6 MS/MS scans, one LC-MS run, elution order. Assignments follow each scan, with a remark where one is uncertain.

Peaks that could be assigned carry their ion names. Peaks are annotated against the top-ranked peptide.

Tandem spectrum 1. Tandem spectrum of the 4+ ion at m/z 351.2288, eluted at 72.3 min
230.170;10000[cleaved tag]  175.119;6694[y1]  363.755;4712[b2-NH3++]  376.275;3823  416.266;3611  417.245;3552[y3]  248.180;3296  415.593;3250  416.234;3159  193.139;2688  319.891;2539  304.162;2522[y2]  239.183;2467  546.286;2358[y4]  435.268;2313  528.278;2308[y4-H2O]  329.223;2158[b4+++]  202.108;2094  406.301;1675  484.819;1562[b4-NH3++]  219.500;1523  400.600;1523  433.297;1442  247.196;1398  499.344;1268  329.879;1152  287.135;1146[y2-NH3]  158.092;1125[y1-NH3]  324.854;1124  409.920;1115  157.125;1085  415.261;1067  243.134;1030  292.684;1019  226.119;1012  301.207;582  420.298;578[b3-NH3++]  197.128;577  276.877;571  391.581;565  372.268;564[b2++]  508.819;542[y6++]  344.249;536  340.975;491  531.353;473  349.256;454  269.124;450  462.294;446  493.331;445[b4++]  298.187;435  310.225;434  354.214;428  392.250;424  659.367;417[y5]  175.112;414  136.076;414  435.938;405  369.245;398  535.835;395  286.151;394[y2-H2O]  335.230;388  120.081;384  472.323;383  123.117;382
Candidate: [TMT6plex]-RK[TMT6plex]IEIER (confidence 0.90) / [TMT6plex]-RK[TMT6plex]LELER (confidence 0.05)
The sequence fits with Ile and with Leu.
Calculated mass: 1400.8869 Da
Precursor neutral mass: 1400.886 Da
Order not fixed by the main ion series: none

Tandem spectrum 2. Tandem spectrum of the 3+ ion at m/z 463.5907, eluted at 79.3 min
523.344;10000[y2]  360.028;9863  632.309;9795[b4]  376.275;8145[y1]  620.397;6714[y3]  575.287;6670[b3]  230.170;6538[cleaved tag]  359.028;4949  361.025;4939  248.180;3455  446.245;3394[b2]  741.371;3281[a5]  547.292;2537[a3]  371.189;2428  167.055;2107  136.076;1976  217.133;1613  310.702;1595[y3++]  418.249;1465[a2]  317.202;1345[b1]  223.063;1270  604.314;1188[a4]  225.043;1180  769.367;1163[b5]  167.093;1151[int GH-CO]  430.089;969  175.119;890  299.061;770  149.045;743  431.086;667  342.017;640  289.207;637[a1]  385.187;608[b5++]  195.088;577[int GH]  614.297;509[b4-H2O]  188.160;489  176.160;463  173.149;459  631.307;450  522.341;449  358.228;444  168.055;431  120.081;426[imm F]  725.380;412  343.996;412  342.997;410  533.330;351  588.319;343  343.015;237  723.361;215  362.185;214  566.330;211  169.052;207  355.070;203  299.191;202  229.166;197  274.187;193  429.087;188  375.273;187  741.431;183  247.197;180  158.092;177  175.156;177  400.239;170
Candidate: [TMT6plex]-SEEGHPFK[TMT6plex] (confidence 0.95)
Calculated mass: 1387.7502 Da
Precursor neutral mass: 1387.750 Da
Order not fixed by the main ion series: none

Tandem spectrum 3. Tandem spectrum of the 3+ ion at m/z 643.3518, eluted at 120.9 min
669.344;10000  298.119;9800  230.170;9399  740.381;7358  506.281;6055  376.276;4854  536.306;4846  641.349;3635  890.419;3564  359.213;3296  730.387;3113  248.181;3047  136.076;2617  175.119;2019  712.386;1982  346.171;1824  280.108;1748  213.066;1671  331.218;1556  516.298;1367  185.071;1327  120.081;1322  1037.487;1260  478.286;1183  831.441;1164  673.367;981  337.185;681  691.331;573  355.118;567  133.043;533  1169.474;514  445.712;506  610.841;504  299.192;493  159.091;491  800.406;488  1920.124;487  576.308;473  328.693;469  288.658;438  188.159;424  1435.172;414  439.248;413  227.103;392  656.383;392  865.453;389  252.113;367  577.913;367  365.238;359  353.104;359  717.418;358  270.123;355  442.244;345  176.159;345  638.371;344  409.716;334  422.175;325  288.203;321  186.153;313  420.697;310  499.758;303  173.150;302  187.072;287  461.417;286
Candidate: no peptide assigned
Precursor neutral mass: 1927.034 Da

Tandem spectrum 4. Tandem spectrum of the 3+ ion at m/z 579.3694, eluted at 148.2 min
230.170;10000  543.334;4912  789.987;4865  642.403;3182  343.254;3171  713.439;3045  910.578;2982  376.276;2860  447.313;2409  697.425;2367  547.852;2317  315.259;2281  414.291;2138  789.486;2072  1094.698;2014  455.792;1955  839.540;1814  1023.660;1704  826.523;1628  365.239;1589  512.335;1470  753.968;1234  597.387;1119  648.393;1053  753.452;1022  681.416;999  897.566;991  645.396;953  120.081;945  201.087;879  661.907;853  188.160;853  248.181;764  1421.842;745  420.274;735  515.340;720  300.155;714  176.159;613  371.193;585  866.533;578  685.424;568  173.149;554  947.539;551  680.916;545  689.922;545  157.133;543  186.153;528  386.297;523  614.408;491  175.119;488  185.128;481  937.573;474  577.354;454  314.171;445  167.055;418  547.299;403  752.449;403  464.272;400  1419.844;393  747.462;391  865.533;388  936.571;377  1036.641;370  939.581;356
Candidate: not identified
Precursor neutral mass: 1735.086 Da

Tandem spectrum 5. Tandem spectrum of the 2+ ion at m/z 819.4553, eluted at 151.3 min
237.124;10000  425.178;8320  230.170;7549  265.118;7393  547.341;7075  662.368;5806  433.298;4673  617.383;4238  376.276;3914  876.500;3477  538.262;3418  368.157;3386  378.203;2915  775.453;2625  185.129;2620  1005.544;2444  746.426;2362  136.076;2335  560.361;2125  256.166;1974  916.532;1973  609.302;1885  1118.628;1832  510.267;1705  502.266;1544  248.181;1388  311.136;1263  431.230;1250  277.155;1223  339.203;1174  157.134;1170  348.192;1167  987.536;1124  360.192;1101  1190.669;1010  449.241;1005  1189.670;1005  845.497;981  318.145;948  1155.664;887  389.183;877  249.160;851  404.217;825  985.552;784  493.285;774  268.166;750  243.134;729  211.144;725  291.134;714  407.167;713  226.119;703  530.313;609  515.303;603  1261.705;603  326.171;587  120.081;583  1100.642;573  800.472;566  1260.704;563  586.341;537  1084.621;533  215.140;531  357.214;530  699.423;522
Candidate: no confident match
Precursor neutral mass: 1636.896 Da

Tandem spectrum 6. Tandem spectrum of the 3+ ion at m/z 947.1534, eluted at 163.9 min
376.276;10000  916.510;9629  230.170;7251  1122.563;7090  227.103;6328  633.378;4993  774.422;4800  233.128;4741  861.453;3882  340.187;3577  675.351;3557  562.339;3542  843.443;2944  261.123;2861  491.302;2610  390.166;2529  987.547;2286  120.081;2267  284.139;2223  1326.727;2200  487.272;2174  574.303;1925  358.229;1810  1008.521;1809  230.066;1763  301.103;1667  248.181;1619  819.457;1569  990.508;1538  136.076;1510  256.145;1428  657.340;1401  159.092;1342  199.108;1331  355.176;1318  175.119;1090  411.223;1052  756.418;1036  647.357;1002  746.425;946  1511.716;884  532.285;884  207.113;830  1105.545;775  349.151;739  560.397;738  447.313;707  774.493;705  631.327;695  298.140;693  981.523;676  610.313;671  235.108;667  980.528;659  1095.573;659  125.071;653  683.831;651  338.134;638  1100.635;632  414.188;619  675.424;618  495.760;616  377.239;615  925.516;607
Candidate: none found
Precursor neutral mass: 2838.438 Da

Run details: Species of origin: Homo sapiens. The sample: material: lung tissue; clinical group: never-smoker lung adenocarcinoma without EGFR or ALK alteration; extract: tryptic peptides, high-pH reversed-phase fraction, global proteome; fraction: 6. The protein sample was treated with trypsin for digestion. Precursors were fragmented using HCD; instrument: Q Exactive.